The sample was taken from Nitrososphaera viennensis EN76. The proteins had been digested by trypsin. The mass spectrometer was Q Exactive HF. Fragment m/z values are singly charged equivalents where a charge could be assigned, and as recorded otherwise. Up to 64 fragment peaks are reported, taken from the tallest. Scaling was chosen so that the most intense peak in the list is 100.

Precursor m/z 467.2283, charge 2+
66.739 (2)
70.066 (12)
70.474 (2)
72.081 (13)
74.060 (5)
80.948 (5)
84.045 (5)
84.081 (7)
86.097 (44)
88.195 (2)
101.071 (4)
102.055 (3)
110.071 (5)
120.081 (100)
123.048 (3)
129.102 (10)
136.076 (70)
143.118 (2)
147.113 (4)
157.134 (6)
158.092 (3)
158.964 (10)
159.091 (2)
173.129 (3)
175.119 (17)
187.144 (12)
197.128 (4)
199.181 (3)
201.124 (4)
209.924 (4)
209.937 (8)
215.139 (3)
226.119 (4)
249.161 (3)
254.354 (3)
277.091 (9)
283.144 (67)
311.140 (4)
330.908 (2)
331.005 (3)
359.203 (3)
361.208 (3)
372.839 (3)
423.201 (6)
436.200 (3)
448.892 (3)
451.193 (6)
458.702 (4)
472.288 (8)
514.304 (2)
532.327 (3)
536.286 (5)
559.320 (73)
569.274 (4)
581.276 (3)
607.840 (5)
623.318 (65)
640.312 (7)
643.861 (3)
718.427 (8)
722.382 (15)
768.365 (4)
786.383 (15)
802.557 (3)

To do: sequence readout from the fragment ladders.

The 2+ precursor ion, m/z 467.2283, has neutral mass 932.442 Da.

Starting from water plus a proton (19.018), the y series reads from the C-terminus:
y1 175.119: +156.101 = R
y3 423.201: +248.082 = tentatively M(+15.99) + T, order unknown
y4 536.286: +113.085 = L/I
y5 623.318: +87.032 = S
y6 786.383: +163.065 = Y
From the final y ion to the full peptide (MH+): 147.07 = F

Sequence with mass gaps: FYSL(248.082 Da)R. Leu and Ile weigh the same, so both are written L.

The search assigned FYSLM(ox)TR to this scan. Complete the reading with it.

Gap 248.082 -> M(ox)T (248.083)
Total: 932.443 Da calculated, 932.442 Da from the precursor.

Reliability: 0.99
Matched peaks: Imm-T = 74.060, Imm-L/I = 86.097, Imm-F = 120.081, Imm-Y = 136.076, y1-NH3 = 158.092, int SL-CO = 173.129, y1 = 175.119, int SL = 201.124, a2 = 283.144, b2 = 311.140, y3-CH4SO = 359.203, y3 = 423.201, y4-CH4SO = 472.288, y4 = 536.286, y5-CH4SO = 559.320, y5 = 623.318, y6-CH4SO = 722.382, y6-H2O = 768.365, y6 = 786.383